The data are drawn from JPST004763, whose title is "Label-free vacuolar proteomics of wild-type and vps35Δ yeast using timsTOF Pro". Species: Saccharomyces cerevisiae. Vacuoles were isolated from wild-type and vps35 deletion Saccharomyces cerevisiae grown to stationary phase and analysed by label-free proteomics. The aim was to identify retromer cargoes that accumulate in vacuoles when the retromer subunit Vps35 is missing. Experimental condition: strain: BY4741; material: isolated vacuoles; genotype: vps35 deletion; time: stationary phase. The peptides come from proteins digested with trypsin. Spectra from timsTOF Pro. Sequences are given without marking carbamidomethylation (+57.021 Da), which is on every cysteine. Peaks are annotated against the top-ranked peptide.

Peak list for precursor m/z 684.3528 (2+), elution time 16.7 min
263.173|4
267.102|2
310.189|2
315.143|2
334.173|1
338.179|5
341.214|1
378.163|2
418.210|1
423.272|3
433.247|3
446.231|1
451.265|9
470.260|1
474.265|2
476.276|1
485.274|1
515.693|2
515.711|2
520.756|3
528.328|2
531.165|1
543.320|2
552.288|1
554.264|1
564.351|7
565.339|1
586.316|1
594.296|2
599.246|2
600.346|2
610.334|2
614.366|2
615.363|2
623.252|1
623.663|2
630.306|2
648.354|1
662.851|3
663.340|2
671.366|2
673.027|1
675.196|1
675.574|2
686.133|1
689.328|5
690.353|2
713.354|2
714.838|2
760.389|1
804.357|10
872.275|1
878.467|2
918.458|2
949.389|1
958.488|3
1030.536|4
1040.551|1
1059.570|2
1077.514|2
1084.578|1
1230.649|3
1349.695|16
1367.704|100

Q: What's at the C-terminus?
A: R, that is, arginine.

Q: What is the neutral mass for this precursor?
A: Neutral mass: 1366.691 Da; formula: (m/z − 1.00728) × 2.

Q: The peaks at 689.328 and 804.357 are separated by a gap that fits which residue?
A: The spacing of 115.029 matches aspartate (D), whose residue mass is 115.027.

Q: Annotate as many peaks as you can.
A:
310.189: a3
338.179: b3
423.272: a4
433.247: b4-H2O
451.265: b4
564.351: b5
689.328: y6
804.357: y7
878.467: b9
1030.536: y9
1230.649: y11
1367.704: precursor

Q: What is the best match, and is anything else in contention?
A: HSILIDAGAEWR
Estimated confidence: confident

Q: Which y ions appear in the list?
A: y6, y7, y9 and y11.

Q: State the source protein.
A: Uncharacterized peptidase YFR006W (YFR006W, P43590), residues 311 to 322.